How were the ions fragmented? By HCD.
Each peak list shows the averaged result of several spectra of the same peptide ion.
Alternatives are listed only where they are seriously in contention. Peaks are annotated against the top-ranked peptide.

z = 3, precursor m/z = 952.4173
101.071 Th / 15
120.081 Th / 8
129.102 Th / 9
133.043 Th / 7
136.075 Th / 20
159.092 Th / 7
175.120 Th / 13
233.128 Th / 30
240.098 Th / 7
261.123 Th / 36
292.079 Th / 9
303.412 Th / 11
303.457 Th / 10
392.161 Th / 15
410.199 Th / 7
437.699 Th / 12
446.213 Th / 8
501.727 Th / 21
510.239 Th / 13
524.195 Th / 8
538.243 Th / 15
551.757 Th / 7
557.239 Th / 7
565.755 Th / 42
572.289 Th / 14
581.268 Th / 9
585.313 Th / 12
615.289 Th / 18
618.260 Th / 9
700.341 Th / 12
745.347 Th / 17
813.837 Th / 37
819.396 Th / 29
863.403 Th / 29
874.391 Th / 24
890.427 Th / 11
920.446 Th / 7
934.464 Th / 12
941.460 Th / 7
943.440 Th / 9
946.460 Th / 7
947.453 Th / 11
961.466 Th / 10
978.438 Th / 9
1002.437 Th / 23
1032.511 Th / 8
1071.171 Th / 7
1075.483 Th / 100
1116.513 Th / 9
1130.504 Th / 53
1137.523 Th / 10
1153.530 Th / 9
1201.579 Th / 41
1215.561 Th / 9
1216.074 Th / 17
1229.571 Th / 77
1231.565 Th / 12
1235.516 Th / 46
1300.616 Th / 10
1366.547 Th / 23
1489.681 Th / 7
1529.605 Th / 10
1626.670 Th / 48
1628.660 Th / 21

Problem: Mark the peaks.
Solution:
Imm-Q: 101.071
Imm-F: 120.081
Imm-C(cam): 133.043
Imm-Y: 136.075
Imm-W: 159.092
y1: 175.120
int. PY-CO: 233.128
int. PY: 261.123
int. MC[Carbamidomethyl]: 292.079
int. PYM: 392.161
b6 2+: 437.699
b7 2+: 501.727
y8 2+: 538.243
b8-NH3 2+: 557.239
b8 2+: 565.755
y4: 572.289
b4: 585.313
b9 2+: 615.289
y9 2+: 618.260
y5: 700.341
b5: 745.347
y12 2+: 813.837
y6: 863.403
b6: 874.391
y7: 978.438
b7: 1002.437
y8: 1075.483
b8: 1130.504
a9: 1201.579
b9: 1229.571
y9: 1235.516
y10: 1366.547
b11: 1489.681
y11: 1529.605
y12: 1626.670

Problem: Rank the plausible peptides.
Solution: IREWC[Carbamidomethyl]EQQVPYMC[Carbamidomethyl]PDYQSYFR [99%]

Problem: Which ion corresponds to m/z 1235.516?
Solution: m/z 1235.516: y9, the last 9 residues (CPDYQSYFR), charge 1+.

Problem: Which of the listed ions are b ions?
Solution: b4, b5, b6, b7, b8, b9 and b11.